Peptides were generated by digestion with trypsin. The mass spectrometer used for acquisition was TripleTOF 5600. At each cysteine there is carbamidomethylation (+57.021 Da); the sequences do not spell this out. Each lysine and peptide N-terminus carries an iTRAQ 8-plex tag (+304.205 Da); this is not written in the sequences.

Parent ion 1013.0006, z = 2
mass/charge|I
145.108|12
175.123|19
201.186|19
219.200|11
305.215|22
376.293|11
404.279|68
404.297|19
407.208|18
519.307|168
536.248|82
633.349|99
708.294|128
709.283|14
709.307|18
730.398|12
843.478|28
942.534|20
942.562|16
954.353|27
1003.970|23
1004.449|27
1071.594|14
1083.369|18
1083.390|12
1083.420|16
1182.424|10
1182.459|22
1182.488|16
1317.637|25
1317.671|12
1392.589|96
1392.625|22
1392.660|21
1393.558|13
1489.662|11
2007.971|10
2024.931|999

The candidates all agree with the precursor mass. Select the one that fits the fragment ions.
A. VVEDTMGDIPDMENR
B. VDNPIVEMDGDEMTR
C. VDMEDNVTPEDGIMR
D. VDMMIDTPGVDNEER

Answer B: VDNPIVEMDGDEMTR. Looking at matched b and y ions, we get 2 for A, 15 for B, 2 for C and 2 for D.

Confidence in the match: almost certain, 99%
Annotated peaks: 407.208 = y3; 536.248 = y4; 708.294 = y6; 954.353 = y8; 1083.420 = y9; 1182.488 = y10; 1392.625 = y12; 404.279 = b1; 519.307 = b2; 633.349 = b3; 730.398 = b4; 843.478 = b5; 942.562 = b6; 1071.594 = b7; 1317.671 = b9; 376.293 = a1; 1003.970 = precursor-H2O++; 1004.449 = precursor-NH3++